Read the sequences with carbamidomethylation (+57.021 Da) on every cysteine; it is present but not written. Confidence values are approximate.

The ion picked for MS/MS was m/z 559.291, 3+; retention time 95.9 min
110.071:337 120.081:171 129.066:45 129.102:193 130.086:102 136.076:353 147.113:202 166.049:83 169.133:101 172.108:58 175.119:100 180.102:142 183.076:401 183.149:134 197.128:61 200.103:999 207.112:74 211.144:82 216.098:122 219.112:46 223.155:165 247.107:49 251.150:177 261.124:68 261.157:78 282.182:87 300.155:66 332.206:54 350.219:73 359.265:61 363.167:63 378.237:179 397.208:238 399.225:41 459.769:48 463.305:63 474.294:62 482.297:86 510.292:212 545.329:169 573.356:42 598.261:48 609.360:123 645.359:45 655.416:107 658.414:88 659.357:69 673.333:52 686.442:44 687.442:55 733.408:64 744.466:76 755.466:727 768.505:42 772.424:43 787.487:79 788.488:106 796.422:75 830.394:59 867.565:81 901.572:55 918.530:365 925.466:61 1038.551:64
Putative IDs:
- IM(ox)YTILEHTFHVR, very high
Modifications: oxidation on M2
Calculated monoisotopic mass: 1674.8552 Da
Share of listed intensity explained: 17%
Bond coverage: 6 of 12
Residues the ladder does not order: I1-M2, Y3-I5, T9-V12
Marked peaks:
110.071 337 immonium H
120.081 171 immonium F
129.066 45 ?
129.102 193 ?
130.086 102 ?
136.076 353 immonium Y
147.113 202 ?
166.049 83 ?
169.133 101 ?
172.108 58 ?
175.119 100 y1
180.102 142 ?
183.076 401 ?
183.149 134 ?
197.128 61 b2-CH4SO
200.103 999 ?
207.112 74 ?
211.144 82 ?
216.098 122 ?
219.112 46 ?
223.155 165 ?
247.107 49 ?
251.150 177 ?
261.124 68 b2
261.157 78 ?
282.182 87 ?
300.155 66 ?
332.206 54 ?
350.219 73 ?
359.265 61 ?
363.167 63 ?
378.237 179 ?
397.208 238 ?
399.225 41 ?
459.769 48 ?
463.305 63 ?
474.294 62 ?
482.297 86 ?
510.292 212 ?
545.329 169 ?
573.356 42 ?
598.261 48 ?
609.360 123 ?
645.359 45 ?
655.416 107 ?
658.414 88 ?
659.357 69 y5
673.333 52 ?
686.442 44 ?
687.442 55 ?
733.408 64 b6-H2O
744.466 76 ?
755.466 727 ?
768.505 42 ?
772.424 43 ?
787.487 79 ?
788.488 106 ?
796.422 75 y6
830.394 59 ?
867.565 81 ?
901.572 55 ?
918.530 365 ?
925.466 61 y7
1038.551 64 y8
Another precursor seems to contribute: AQYPIADLVK/2 at m/z 559.32, with y1 147.11, b2 200.10, y3 359.27, b3 363.17, y4 474.29, y5 545.33, y6 658.41, y7 755.47, y8 918.53

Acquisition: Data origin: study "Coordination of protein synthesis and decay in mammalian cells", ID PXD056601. Sample from Mus musculus. The proteins were cleaved with trypsin. Instrument = Orbitrap Exploris 480; fragmentation = HCD.